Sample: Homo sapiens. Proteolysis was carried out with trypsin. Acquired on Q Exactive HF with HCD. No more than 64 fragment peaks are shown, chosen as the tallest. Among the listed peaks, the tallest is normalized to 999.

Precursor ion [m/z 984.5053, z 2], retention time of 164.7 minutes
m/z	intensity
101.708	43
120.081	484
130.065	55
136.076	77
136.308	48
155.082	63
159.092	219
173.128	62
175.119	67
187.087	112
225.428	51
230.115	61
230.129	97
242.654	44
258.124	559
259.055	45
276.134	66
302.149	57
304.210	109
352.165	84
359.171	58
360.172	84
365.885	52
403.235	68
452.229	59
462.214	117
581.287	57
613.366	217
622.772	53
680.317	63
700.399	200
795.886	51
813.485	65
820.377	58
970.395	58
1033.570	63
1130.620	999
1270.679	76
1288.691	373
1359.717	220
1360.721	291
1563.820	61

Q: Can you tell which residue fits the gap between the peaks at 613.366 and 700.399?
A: The peaks are 87.033 apart, matching serine (S) with residue mass 87.032.

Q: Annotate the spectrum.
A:
| m/z | ion |
|---|---|
| 120.081 | imm F |
| 136.076 | imm Y |
| 155.082 | int PG |
| 159.092 | imm W |
| 175.119 | y1 |
| 230.115 | int AGT |
| 230.129 | a2 |
| 258.124 | b2 |
| 276.134 | int GFA |
| 352.165 | int FGF |
| 462.214 | b4 |
| 613.366 | y5 |
| 680.317 | b6 |
| 700.399 | y6 |
| 813.485 | y7 |
| 820.377 | b8-18 |
| 1033.570 | y9 |
| 1130.620 | y10 |
| 1270.679 | y12-18 |
| 1288.691 | y12 |
| 1359.717 | y13 |
| 1360.721 | y13 13C |
| 1563.820 | y15 |

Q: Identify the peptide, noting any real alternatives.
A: AWFGFAGTPGYLSPEVLR
Assignment confidence: secure

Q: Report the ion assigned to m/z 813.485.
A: The identity of the m/z 813.485 peak is y7: the last 7 residues (LSPEVLR), charge 1+.

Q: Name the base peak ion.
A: The ion y10 gives the peak at m/z 1130.620; it corresponds to the last 10 residues (PGYLSPEVLR), charge 1+.

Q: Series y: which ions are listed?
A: y1, y5, y6, y7, y9, y10, y12, y13 and y15.

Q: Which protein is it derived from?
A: Calcium/calmodulin-dependent protein kinase type II subunit beta (CAMK2B, Q13554), residues 170 to 187; the same sequence is also encoded elsewhere (other genes: 3).